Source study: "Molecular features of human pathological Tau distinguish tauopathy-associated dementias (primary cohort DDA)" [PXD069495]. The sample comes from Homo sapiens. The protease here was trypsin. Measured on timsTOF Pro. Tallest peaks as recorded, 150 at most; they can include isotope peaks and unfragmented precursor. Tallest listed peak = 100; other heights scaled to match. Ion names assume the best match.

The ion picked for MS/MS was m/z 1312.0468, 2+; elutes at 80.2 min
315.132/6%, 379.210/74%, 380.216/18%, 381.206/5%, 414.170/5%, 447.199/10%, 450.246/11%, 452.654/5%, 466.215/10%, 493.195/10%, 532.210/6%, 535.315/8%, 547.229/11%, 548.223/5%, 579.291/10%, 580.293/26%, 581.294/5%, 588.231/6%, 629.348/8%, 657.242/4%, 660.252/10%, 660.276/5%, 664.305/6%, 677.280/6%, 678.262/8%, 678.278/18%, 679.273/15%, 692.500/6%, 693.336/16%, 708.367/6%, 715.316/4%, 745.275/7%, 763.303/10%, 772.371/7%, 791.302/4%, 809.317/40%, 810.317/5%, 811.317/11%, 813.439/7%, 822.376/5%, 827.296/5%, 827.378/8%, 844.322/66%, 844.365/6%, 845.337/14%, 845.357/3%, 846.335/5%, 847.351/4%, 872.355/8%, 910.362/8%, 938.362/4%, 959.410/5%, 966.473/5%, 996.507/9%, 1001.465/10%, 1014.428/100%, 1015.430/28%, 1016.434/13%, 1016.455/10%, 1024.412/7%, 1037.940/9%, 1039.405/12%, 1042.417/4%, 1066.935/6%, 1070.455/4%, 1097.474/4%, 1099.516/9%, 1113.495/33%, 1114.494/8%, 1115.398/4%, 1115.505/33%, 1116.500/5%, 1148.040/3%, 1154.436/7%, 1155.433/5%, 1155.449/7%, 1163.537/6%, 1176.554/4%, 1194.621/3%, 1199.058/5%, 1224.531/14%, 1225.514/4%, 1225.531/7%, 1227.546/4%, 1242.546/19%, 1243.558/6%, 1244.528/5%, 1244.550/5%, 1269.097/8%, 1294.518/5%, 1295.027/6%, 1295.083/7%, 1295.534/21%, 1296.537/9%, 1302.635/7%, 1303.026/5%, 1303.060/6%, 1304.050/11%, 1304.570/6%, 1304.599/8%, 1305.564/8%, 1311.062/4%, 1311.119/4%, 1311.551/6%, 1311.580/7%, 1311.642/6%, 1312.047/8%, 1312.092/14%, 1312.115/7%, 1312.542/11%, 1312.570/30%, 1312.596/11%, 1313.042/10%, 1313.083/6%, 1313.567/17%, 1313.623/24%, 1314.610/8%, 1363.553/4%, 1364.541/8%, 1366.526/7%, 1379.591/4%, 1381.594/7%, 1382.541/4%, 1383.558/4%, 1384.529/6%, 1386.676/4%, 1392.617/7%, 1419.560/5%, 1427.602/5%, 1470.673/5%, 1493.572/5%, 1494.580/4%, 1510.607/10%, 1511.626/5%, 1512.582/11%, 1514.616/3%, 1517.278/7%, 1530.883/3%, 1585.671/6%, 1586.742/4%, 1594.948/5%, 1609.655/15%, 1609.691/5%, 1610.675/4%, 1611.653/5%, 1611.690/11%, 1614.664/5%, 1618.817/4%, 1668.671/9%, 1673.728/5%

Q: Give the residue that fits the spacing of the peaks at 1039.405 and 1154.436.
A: The separation is 115.031, consistent with aspartate (D) at residue mass 115.027.

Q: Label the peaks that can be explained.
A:
ion	m/z
y3 +GFR	379.210
y4 +A	450.246
y5 +E	579.291
y6 +N	693.336
y7 +C[+47.9847]	844.322
y9 +GI	1014.428
y10 +V	1113.495
y11 +E	1242.546
b4	493.195
b6 +GQ	678.278
b7 +M	809.317
b8 +T	910.362
b9 +E	1039.405
b10 +D	1154.436
b13 +NIE	1510.607
b14 +V	1609.655
y7-NH3	827.296
y11-H2O	1224.531
y11-NH3	1225.514
b5-H2O	532.210
b6-H2O	660.276
b7-H2O	791.302
b12-H2O	1363.553
b12-NH3	1364.541
b13-NH3	1493.572
prec-H2O²⁺	1303.060
prec²⁺	1312.047
int EGQ	315.132
y3 isotope	380.216
b7 isotope	810.317
y9 isotope	1015.430
y9 2nd isotope	1016.434
y10 isotope	1114.494
b10 isotope	1155.433
b10 isotope	1155.449
y11-H2O isotope	1225.531
y11 isotope	1243.558
y11 2nd isotope	1244.550
prec²⁺ isotope	1312.542
prec²⁺ 2nd isotope	1313.042
b13-NH3 isotope	1494.580

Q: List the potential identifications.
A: ESFEGQMTEDNIEVGIC[+47.9847]NEAGFR, probable, 90%

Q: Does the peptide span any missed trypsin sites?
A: It has none.

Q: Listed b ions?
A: b4, b6, b7, b8, b9, b10, b13 and b14.